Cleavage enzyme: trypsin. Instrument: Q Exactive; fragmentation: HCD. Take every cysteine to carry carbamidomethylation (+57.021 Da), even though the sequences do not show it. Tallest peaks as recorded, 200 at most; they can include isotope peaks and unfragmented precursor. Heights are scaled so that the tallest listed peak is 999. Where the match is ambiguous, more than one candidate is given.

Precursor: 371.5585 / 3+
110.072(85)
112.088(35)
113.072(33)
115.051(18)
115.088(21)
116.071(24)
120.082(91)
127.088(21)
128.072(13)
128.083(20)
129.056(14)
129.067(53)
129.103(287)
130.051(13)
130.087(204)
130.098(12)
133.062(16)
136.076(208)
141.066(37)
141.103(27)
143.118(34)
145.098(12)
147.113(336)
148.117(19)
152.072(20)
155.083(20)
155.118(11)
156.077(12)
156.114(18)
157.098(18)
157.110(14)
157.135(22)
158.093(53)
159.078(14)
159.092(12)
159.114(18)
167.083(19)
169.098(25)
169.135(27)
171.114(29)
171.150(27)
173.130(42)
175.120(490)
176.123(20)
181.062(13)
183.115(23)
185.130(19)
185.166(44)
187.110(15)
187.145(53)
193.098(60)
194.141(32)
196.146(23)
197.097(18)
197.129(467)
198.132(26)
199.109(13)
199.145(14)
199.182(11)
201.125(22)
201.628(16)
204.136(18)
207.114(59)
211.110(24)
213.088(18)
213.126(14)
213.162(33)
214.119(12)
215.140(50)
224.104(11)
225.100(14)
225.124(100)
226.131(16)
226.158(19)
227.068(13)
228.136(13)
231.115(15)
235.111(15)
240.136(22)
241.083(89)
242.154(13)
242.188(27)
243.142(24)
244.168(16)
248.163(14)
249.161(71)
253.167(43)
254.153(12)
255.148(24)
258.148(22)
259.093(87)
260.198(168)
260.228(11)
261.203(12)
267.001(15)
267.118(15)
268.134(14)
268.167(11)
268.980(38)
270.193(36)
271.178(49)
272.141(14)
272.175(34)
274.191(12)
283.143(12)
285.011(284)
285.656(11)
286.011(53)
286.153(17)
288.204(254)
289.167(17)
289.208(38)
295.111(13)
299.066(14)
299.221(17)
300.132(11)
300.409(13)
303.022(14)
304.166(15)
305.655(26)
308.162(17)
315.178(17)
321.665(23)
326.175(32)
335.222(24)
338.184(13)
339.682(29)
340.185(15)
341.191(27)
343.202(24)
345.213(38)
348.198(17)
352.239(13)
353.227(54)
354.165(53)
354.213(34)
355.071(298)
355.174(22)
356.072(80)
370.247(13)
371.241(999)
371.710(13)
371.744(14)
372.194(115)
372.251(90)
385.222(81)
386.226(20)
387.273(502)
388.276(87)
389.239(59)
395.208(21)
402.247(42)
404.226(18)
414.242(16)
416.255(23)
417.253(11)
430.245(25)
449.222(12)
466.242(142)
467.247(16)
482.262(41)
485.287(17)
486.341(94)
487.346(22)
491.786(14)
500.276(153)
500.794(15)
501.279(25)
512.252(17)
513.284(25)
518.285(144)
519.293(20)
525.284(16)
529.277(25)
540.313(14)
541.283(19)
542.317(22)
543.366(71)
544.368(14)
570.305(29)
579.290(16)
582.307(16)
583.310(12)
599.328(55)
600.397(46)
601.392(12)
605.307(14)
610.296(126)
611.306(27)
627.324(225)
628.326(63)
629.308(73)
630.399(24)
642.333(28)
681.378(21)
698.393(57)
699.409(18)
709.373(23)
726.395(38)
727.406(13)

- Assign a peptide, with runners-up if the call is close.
  LRDQGGVVLR
Conf.: 99%

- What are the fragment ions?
  175.12 -> y1, 288.20 -> y2, 387.27 -> y3, 194.14 -> y3²⁺, 486.34 -> y4, 543.37 -> y5, 270.19 -> b2, 385.22 -> b3, 513.28 -> b4, 570.31 -> b5, 285.66 -> b5²⁺, 627.32 -> b6, 726.40 -> b7, 157.11 -> y1-H2O, 158.09 -> y1-NH3, 271.18 -> y2-NH3, 491.79 -> y9-NH3²⁺, 253.17 -> b2-NH3, 127.09 -> b2-NH3²⁺, 610.30 -> b6-NH3, 305.66 -> b6-NH3²⁺, 709.37 -> b7-NH3, 404.23 -> b8-H2O²⁺, 485.29 -> a4, 599.33 -> a6, 214.12 -> internal GGV, 112.09 -> imm(R-NH3), 176.12 -> y1 13C, 289.21 -> y2 13C, 386.23 -> b3 13C, 388.28 -> y3 13C, 487.35 -> y4 13C, 544.37 -> y5 13C, 628.33 -> b6 13C

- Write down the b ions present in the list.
  b2, b3, b4, b5, b6 and b7.

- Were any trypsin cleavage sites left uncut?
  Missed cleavage count: 1; located after R2.

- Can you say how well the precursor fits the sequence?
  Computed m/z 371.5560, giving +6.7 ppm error.